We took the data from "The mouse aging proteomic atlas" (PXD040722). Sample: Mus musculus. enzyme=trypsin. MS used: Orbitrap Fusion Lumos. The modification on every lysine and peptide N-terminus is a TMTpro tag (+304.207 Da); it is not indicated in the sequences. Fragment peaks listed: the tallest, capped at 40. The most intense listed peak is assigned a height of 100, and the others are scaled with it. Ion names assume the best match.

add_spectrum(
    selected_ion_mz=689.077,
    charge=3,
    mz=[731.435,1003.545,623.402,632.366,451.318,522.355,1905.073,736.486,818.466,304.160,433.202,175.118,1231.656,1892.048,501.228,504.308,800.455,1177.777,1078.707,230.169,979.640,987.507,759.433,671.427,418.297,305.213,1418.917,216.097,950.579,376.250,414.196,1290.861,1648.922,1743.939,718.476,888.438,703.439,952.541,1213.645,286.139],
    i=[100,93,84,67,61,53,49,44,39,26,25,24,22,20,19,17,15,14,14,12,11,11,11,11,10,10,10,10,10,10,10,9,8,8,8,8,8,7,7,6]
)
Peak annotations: 175.118 = y1, 304.160 = y2, 305.213 = intact tag, 418.297 = b1, 433.202 = y3, 888.438 = y7, 979.640 = b3, 987.507 = y8, 1078.707 = b4, 1177.777 = b5, 1290.861 = b6, 1418.917 = b7
Best match: LKEVVLQVDEER
Assignment confidence: 99%
Modified residues: only the fixed ones | Theoretical neutral mass: 2064.2076 Da | Intensity explained: 18% | Bond coverage: 9 of 11 | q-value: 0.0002